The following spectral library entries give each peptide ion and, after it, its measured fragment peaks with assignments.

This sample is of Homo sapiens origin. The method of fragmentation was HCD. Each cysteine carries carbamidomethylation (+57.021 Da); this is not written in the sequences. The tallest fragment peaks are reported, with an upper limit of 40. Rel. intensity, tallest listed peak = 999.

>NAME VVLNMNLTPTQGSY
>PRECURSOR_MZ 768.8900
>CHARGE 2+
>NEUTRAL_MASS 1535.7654
m/z,RelativeIntensity,ion
652.295,999,y6
182.082,680,y1
136.076,449,imm Y
199.144,400,b2
753.341,390,y7
269.115,382,y2
171.149,352,a2
309.156,306,internal PTQ-H2O
228.134,227,internal LN
436.184,219,y4-H2O
327.203,125,internal VLN
165.055,122,
454.194,120,y4
327.167,120,internal PTQ
885.483,120,b8
181.097,112,internal TP-H2O
120.081,107,
473.220,107,internal LNMN
471.218,99,internal PTQGS
246.091,94,internal NM
555.249,93,y5
868.463,91,b8-NH3
384.186,88,internal PTQG
685.361,87,
458.243,83,internal VLNM
655.326,82,
129.102,80,
453.213,79,
736.331,77,
867.470,76,b8-H2O
634.287,76,y6-H2O
273.118,71,internal QGS
557.316,70,b5
199.108,66,internal TP
175.119,60,
230.114,53,internal TQ
145.060,53,internal GS
214.156,53,
392.879,51,
342.600,51,
Reliability: 99%

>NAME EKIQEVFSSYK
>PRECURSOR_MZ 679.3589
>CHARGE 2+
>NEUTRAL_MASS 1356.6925
m/z,RelativeIntensity,ion
240.137,999,b2-H2O
129.104,954,y1-H2O
1100.576,594,y9
987.488,576,y8
859.426,417,y7
631.319,368,y5
371.234,363,b3
970.459,277,y8-NH3
120.082,256,imm F
484.244,246,y4
730.385,245,y6
258.148,236,b2
136.077,233,imm Y
147.114,214,y1
353.222,183,b3-H2O
310.180,174,y2
130.088,163,y1-NH3
692.339,149,
670.358,142,precursor-H2O^2
335.212,142,
397.212,141,y3
222.126,129,
977.512,116,
286.143,112,
351.171,102,
807.368,101,
175.122,98,
270.184,97,
242.153,96,internal IQ
357.180,92,y6-NH3^2
187.146,61,
138.057,58,
477.246,54,
605.304,52,
1137.581,52,
371.193,50,
187.074,50,
614.838,49,y10^2
1177.592,47,
841.410,45,y7-H2O
Reliability: 99%

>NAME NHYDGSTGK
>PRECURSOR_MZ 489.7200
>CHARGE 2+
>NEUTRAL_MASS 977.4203
m/z,RelativeIntensity,ion
727.328,999,y7
252.110,912,b2
235.083,725,b2-NH3
110.072,591,imm H
481.205,561,precursor-NH3^2
381.802,547,
279.001,508,
472.691,469,
472.250,436,
432.697,432,y8^2
129.103,421,y1-H2O
245.125,409,
426.799,407,
175.119,406,
204.135,342,y2
564.263,340,y6
147.113,280,y1
497.760,275,
463.687,268,
130.087,266,y1-NH3
449.237,227,y5
363.791,206,
471.268,189,
275.993,183,
479.750,181,
194.798,178,
471.800,172,
224.114,168,a2
112.088,159,
228.135,158,
472.200,156,
305.182,151,y3
359.168,144,
455.225,124,
124.966,121,
346.877,115,
454.244,115,
709.316,112,y7-H2O
437.688,109,
207.088,106,
Reliability: 99%